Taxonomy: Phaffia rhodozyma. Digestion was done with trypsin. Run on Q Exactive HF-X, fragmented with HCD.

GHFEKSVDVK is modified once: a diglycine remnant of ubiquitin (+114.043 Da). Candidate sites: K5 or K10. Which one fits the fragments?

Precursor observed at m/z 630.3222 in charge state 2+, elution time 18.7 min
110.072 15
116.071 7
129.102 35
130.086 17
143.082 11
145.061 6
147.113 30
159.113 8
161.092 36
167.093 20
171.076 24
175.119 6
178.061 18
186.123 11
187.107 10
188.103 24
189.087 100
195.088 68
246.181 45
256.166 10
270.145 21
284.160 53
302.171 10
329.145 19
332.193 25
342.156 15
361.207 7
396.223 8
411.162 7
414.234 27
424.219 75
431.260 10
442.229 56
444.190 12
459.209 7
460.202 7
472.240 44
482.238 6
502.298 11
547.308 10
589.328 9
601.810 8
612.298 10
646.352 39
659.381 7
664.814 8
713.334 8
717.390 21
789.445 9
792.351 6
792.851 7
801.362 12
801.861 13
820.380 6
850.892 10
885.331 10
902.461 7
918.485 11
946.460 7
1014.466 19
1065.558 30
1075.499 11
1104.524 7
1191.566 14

The signal assigned to y1+ at 147.113, y2+ at 246.181 and b8+ at 1014.466 is compatible with K5 and not with K10. The position is K5, as in GHFEK[GG]SVDVK.

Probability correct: 0.99
Interpreted peaks: 195.088 is b2+; 246.181 is y2+; 129.102 is y1-H2O+; 147.113 is y1+; 1065.558 is y8+; 167.093 is a2+; 1014.466 is b8+; 130.086 is y1-NH3+; 342.156 is b3+; 110.072 is imm. H; 918.485 is y7+; 547.308 is y5+; 789.445 is y6+; 713.334 is b5+; 601.810 is y9++; 361.207 is y3+